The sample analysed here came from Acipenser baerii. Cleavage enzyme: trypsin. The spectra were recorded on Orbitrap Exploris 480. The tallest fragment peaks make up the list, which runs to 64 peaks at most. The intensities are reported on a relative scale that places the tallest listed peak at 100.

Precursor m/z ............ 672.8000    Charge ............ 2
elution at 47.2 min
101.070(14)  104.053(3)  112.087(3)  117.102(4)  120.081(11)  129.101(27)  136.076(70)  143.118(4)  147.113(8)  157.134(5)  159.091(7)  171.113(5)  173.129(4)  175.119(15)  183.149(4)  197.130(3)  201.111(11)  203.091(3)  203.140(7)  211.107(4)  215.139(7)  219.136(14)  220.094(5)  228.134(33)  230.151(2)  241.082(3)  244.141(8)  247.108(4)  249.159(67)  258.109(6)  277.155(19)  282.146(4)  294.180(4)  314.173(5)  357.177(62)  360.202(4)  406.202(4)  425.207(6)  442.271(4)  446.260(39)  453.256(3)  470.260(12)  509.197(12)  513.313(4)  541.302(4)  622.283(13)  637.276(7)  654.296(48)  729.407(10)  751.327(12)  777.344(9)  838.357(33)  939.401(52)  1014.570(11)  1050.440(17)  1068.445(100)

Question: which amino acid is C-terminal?
Residue: arginine (R).

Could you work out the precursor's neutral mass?
Taking the proton mass 1.00728 off the m/z and then multiplying by 2 gives 1343.585 Da.

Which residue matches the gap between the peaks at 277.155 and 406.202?
The gap equals 129.047 and corresponds to glutamate (E), which has a residue mass of 129.043.

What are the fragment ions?
175.119 y1 +R
360.202 y4 +GGA
509.197 y5 +C(+45.99)
622.283 y6 +L
751.327 y7 +E
838.357 y8 +S
939.401 y9 +T
1068.445 y10 +E
277.155 b2 +YI
406.202 b3 +E
1050.440 y10-H2O
249.159 a2
112.087 immonium R-NH3
136.076 immonium Y

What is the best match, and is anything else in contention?
YIETSELC(+45.99)GGAR
Certainty: 0.99

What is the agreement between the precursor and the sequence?
The calculated m/z equals 672.7998; accordingly, the error equals +0.4 ppm.

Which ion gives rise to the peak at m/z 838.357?
m/z 838.357 is due to y8, that is, the last 8 residues (SELCGGAR), charge 1+.

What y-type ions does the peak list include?
y1, y4, y5, y6, y7, y8, y9 and y10.

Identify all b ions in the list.
b2 and b3.